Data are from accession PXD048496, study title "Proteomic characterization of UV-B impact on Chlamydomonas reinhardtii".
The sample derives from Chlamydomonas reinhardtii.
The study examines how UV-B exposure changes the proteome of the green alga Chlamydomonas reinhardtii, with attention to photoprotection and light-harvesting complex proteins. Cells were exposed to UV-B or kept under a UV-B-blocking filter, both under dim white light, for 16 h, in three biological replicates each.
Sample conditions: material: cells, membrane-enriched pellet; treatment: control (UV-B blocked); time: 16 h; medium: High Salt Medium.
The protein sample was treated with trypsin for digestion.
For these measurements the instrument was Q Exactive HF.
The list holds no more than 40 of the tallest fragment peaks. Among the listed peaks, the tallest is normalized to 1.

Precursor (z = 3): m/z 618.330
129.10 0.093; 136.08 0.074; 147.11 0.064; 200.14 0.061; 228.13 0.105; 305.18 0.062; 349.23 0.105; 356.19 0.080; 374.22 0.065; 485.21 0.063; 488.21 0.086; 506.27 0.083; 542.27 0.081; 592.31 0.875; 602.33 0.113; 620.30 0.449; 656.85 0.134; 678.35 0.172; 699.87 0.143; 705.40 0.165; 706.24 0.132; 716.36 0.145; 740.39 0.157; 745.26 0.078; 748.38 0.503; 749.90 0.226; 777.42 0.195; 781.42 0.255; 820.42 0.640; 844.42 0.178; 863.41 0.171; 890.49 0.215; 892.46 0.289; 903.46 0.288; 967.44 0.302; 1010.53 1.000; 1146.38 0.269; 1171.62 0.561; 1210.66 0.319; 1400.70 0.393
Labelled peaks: y1-H2O at 129.10, y1 at 147.11, a2 at 200.14, b2 at 228.13, y3 at 305.18, b3 at 356.19, y13^2 at 699.87, y14-H2O^2 at 740.39, y7 at 781.42, y8-NH3 at 892.46, y9 at 1010.53, y11 at 1210.66
Possible identities:
* LNQVSTSLTQNSFKGTK (high)
PTMs: none
Formula: C79H133N23O28
Backbone bonds with an ion: 8 of 16
Order not shown by the fragments: L1-N2, S5-T6, S7-L8, T9-Q10, N11-K14, G15-T16